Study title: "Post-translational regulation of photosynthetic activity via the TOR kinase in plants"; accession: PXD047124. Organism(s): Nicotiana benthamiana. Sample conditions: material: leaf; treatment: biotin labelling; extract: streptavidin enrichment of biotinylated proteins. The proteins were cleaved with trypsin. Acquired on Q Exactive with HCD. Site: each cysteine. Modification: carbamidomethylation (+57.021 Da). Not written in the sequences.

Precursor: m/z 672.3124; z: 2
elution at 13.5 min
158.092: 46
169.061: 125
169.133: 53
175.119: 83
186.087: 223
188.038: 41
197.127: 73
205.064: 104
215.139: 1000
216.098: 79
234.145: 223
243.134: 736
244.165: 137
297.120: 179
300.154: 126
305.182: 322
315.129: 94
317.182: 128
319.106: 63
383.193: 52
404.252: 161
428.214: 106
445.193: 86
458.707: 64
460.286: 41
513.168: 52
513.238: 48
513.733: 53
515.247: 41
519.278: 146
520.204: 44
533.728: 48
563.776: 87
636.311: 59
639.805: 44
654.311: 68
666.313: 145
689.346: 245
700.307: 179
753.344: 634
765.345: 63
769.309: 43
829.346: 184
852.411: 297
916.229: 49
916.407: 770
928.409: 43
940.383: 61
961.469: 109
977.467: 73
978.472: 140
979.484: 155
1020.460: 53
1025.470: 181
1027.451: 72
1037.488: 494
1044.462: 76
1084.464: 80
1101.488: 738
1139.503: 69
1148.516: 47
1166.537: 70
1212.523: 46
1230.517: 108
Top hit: LEGQYSM[+15.9949]DVASK
Confidence in the match: 99%
Modified residues: oxidation on M7; Chemical formula: C56H90N14O22S; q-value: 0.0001; Source protein: non-specific serine/threonine protein kinase (LOC104224727, A0A1U7W3U3); Measured neutral mass: 1342.610 Da
Fragment assignments: GQ-CO internal at 158.09, GQ internal at 186.09, a2 at 215.14, y2 at 234.15, b2 at 243.13, EGQ-H2O internal at 297.12, b3 at 300.15, y3 at 305.18, EGQ internal at 315.13, y4 at 404.25, b4 at 428.21, y8++ at 458.71, YSM[+15.9949]D internal at 513.17, y9-H2O++ at 513.73, y5 at 519.28, y6 at 666.31, y7-CH4SO at 689.35, y7 at 753.34, y8-CH4SO at 852.41, y8 at 916.41, y10-CH4SO at 1037.49, y9 at 1044.46, y10-NH3 at 1084.46, y10 at 1101.49, y11-CH4SO at 1166.54, y11-H2O at 1212.52